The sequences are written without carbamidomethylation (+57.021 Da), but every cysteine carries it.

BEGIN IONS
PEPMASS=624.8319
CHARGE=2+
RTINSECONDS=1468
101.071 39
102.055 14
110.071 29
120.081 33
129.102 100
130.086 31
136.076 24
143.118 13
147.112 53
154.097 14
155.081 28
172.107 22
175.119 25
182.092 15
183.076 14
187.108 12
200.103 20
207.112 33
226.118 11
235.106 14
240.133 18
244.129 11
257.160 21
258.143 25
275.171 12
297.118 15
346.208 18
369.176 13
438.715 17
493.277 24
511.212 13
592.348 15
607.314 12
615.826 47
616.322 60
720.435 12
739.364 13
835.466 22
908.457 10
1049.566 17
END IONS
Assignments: 147.11 y1 +K | 275.17 y2 +Q | 346.21 y3 +A | 493.28 y4 +F | 592.35 y5 +V | 720.44 y6 +K | 835.47 y7 +D | 1049.57 y9 +DV | 200.10 b2 +QA | 129.10 y1-H2O | 130.09 y1-NH3 | 257.16 y2-H2O | 258.14 y2-NH3 | 182.09 b2-H2O | 183.08 b2-NH3 | 297.12 b3-H2O | 511.21 b5-H2O | 739.36 b7-NH3 | 101.07 a1 | 172.11 a2 | 615.83 precursor-H2O^2 | 616.32 precursor-NH3^2 | 244.13 DK internal | 120.08 imm(F)
Ranked matches:
1) QADVDKVFAQK | 0.99
Molecular formula: C55H89N15O18; Calculated mass: 1247.6510 Da; Error: -1.4 ppm; Share of listed intensity explained: 69%; Protein match: NAD(P)-binding domain-containing protein (PHATRDRAFT_42659, B7FP35); Species: Phaeodactylum tricornutum; Observed mass: 1247.649 Da

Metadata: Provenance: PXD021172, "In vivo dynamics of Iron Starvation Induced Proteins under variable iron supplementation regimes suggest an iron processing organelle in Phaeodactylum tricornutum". Derived from Phaeodactylum tricornutum. The sample: material: cells. Protease used: trypsin. The spectra were recorded on Q Exactive Plus.